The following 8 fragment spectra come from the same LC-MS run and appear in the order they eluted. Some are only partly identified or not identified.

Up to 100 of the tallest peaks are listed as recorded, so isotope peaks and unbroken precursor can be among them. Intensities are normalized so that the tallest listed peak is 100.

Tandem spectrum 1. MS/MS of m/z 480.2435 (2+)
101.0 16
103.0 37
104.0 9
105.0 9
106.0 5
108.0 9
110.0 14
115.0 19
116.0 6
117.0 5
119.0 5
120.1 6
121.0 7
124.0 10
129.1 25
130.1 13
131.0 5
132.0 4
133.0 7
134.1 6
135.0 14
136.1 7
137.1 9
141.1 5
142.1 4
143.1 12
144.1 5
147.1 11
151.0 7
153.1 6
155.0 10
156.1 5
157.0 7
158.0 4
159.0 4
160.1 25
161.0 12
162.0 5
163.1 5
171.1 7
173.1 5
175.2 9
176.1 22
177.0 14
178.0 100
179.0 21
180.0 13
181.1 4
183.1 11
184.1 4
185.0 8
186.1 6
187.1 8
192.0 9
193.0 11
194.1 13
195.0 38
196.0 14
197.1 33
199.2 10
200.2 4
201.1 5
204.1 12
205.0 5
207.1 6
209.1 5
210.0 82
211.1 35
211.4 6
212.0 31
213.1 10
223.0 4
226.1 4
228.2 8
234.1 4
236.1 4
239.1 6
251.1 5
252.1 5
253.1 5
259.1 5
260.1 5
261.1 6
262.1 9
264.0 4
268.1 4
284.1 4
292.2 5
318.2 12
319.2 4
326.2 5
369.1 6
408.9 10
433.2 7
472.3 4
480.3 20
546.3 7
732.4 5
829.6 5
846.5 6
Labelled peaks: 210.0 = b2-H2O; 129.1 = y1-H2O; 318.2 = y4; 204.1 = y2; 147.1 = y1; 187.1 = y2-NH3; 228.2 = b2; 546.3 = y6; 433.2 = y5; 261.1 = y3; 846.5 = y9; 732.4 = y8; 326.2 = b3-NH3
Candidate peptides:
* LNDALDGGGK - confident

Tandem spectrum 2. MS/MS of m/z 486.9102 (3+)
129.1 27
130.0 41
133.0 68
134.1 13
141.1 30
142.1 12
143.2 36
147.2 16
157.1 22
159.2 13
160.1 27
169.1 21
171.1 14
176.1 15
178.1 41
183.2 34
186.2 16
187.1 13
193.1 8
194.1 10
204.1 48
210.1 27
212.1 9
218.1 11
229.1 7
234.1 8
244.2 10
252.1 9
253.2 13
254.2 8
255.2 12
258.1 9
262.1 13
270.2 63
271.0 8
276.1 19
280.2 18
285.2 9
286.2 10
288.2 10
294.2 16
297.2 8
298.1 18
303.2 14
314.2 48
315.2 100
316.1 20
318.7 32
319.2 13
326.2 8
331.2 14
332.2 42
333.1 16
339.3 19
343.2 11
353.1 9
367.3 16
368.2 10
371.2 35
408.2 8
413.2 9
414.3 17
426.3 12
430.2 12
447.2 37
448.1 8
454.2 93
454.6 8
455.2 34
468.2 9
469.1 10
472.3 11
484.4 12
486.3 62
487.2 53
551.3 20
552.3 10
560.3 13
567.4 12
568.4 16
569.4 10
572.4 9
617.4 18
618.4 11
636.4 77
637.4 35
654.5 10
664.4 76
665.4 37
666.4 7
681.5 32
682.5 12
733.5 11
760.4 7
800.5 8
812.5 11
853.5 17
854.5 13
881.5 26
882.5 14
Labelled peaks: 454.2 = b3-H2O; 314.2 = y2-H2O; 204.1 = y1; 332.2 = y2; 447.2 = y3; 551.3 = b4-H2O; 617.4 = y5; 298.1 = b2-H2O; 186.2 = y1-H2O; 560.3 = y4; 159.2 = imm. W; 472.3 = b3; 288.2 = a2; 552.3 = b4-H2O iso1; 572.4 = y9++; 285.2 = b4++; 448.1 = y3 iso1; 760.4 = y6-NH3
Candidate peptides:
* EWRPIC(cam)GIDQK(cam) - likely

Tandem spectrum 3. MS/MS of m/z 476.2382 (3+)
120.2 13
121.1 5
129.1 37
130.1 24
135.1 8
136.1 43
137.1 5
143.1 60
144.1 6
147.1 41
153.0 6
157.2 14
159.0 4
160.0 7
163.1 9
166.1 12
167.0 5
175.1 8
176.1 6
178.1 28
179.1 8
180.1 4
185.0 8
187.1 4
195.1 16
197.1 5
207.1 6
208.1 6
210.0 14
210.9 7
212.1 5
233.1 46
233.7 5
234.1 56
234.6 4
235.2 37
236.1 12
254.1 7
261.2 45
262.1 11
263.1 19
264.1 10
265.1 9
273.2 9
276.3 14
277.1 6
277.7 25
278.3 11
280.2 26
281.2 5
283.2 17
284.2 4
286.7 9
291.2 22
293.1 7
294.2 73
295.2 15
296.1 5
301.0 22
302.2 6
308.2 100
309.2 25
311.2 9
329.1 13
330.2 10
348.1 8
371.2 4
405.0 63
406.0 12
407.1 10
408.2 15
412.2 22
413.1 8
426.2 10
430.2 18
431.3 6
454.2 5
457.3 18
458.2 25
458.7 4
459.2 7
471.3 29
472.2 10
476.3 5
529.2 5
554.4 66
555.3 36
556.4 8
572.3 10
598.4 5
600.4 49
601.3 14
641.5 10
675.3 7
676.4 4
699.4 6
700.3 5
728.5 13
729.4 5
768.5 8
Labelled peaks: 308.2 = b2; 294.2 = y2; 554.4 = y4; 143.1 = a1; 600.4 = b4; 136.1 = imm. Y; 147.1 = y1; 129.1 = y1-H2O; 471.3 = b3; 280.2 = a2; 277.7 = y4++; 457.3 = y3; 601.3 = b4 iso1; 120.2 = imm. F; 472.2 = b3 iso1; 641.5 = y5; 572.3 = a4; 768.5 = b6-H2O; 699.4 = b5
Candidate peptides:
* (cam)-LHYEVSSPYFK - unlikely
* LH(cam)YEVSSPYFK - unlikely

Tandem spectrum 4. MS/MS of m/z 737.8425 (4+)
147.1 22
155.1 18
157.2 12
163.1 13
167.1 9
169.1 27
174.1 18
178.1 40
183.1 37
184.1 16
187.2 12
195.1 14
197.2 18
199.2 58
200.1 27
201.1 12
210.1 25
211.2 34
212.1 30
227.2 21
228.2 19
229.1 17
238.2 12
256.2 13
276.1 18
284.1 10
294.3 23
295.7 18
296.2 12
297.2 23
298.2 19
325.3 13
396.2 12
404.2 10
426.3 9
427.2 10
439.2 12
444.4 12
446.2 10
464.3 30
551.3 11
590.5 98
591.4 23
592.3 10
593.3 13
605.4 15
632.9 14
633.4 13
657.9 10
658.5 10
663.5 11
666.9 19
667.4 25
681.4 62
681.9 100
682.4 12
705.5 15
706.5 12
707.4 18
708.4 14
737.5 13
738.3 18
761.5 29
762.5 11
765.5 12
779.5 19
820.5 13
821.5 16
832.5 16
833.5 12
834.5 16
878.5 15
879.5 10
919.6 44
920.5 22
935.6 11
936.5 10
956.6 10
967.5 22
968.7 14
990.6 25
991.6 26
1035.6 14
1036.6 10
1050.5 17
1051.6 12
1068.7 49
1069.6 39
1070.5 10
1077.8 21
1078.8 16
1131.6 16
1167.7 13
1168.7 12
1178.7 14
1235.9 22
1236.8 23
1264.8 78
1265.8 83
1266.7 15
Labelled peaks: no ion series assigned
Candidate peptides: unassigned

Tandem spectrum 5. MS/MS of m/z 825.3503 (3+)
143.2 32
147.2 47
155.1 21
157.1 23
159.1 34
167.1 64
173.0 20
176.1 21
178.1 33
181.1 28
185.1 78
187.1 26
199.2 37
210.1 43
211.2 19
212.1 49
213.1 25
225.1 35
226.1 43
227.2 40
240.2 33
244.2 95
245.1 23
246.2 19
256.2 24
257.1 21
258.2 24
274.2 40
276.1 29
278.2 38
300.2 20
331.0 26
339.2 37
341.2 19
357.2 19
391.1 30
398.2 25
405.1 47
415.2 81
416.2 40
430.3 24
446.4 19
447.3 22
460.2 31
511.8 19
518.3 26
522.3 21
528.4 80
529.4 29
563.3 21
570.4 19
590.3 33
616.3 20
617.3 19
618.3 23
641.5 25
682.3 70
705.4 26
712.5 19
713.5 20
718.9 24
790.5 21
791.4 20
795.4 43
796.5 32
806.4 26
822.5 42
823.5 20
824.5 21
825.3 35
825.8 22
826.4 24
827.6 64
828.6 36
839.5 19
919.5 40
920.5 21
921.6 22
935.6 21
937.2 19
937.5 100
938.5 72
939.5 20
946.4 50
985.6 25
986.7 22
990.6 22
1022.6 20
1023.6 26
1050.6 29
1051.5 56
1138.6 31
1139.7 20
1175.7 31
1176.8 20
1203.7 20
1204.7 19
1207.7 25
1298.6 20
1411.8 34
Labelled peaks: 682.3 = y5; 946.4 = b8-H2O; 147.2 = y1; 795.4 = y6; 278.2 = y2; 1411.8 = y11; 590.3 = b4; 143.2 = a1; 1138.6 = y9; 806.4 = b6 or y13++; 1023.6 = y8; 331.0 = b2; 705.4 = b5; 398.2 = y6++; 430.3 = b3; 522.3 = y4; 1139.7 = y9 iso1; 1298.6 = y10
Candidate peptides:
* (cam)-IC(cam)VC(cam)DTGTVLC(cam)DDIIC(cam)EDMK - possible
* IC(cam)VC(cam)D(cam)TGTVLC(cam)DDIIC(cam)EDMK - unlikely

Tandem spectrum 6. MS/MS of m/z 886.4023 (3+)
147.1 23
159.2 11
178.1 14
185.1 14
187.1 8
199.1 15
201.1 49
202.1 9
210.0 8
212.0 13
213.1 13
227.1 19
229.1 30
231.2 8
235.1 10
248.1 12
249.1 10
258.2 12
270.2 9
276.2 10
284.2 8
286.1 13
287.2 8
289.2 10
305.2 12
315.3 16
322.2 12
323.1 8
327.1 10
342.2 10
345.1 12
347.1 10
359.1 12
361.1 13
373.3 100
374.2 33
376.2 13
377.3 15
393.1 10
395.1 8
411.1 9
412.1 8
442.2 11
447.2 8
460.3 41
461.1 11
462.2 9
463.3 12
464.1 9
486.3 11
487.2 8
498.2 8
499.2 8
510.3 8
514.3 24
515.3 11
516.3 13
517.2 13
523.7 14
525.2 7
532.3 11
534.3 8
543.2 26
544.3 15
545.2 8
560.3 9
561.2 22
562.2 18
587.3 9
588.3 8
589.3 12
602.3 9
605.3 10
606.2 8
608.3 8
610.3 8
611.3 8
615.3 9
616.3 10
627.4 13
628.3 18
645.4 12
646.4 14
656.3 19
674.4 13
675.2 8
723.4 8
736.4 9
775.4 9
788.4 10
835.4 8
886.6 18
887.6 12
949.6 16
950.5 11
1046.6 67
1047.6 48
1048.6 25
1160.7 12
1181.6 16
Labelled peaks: 373.3 = y3; 1046.6 = y9; 201.1 = a2; 1047.6 = y9 iso1; 374.2 = y3 iso1; 229.1 = b2; 147.1 = y1; 949.6 = y8; 376.2 = b3; 258.2 = y2-H2O; 463.3 = b4; 486.3 = y4; 950.5 = y8 iso1; 605.3 = b5-H2O; 276.2 = y2; 736.4 = b6; 835.4 = b7
Candidate peptides:
* DIFSC(cam)LVSGC(cam)QTELPSC(cam)DTIPEK via the M+1 peak - confident

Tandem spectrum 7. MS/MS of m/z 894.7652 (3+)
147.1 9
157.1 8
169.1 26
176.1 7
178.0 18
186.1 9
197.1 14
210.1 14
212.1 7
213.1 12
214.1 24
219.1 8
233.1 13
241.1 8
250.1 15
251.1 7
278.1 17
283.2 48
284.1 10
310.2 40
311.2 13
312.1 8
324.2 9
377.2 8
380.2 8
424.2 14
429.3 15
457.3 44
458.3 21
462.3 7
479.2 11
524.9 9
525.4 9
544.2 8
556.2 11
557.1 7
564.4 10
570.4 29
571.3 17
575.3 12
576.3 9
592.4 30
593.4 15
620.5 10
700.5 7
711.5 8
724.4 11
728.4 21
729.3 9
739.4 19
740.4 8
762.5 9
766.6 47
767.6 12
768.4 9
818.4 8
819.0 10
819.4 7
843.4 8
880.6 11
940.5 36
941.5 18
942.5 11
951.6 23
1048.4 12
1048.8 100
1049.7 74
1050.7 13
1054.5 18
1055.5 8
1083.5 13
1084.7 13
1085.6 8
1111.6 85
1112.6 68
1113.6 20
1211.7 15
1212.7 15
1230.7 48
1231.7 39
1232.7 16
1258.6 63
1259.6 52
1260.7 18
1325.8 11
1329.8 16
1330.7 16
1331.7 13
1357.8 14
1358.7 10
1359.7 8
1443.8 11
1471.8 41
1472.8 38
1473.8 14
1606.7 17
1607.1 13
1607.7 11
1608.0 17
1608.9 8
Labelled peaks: 1048.8 = y9; 1111.6 = b10; 1049.7 = y9 iso1; 1112.6 = b10 iso1; 1258.6 = b11; 1259.6 = b11 iso1; 766.6 = y6; 457.3 = y3; 1471.8 = b13; 310.2 = y2; 1472.8 = b13 iso1; 940.5 = b8; 570.4 = y4; 951.6 = y8; 728.4 = b6; 941.5 = b8 iso1; 1054.5 = b9; 1211.7 = y10; 1357.8 = b12; 1083.5 = a10; 213.1 = a2; 767.6 = y6 iso1; 880.6 = y7; 1325.8 = y11; 1358.7 = b12 iso1; 147.1 = y1; 729.3 = b6 iso1; 524.9 = y9++; 241.1 = b2; 1055.5 = b9 iso1; 544.2 = a5; 711.5 = b6-NH3; 700.5 = a6
Candidate peptides:
* C(pyrocam)PFPSRPDNGFVNYPANPVLFYK - likely

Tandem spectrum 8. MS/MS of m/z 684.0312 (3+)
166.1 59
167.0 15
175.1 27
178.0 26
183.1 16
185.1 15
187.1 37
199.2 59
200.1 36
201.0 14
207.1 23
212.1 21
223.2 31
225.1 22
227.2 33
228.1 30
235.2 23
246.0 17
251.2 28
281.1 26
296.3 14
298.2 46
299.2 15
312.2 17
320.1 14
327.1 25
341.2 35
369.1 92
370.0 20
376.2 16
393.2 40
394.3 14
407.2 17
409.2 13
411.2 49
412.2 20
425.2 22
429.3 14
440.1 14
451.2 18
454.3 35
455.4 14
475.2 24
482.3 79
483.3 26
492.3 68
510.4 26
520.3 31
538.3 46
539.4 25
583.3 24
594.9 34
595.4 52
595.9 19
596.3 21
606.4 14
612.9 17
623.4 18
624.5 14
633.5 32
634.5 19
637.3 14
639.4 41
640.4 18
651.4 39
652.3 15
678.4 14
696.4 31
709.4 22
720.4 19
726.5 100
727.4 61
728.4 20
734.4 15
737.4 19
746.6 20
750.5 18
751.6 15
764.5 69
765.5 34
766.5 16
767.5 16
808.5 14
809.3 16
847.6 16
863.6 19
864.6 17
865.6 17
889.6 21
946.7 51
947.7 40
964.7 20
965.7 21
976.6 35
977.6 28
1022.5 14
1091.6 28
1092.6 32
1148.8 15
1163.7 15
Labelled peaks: 764.5 = b7; 492.3 = y4; 199.2 = a2; 166.1 = y1; 538.3 = b5; 651.4 = b6; 765.5 = b7 iso1; 227.2 = b2; 520.3 = b5-H2O or b14+++; 281.1 = y2; 510.4 = a5; 475.2 = y4-NH3; 964.7 = b9; 863.6 = b8; 451.2 = b4; 652.3 = b6 iso1; 678.4 = p-H2O+++; 296.3 = b3-H2O
Candidate peptides:
* LLSHSLLVTLAC(cam)HLPNDF - confident

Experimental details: The digesting enzyme was trypsin. Frag. method: HCD. Fragment tolerance: 0.5 m/z.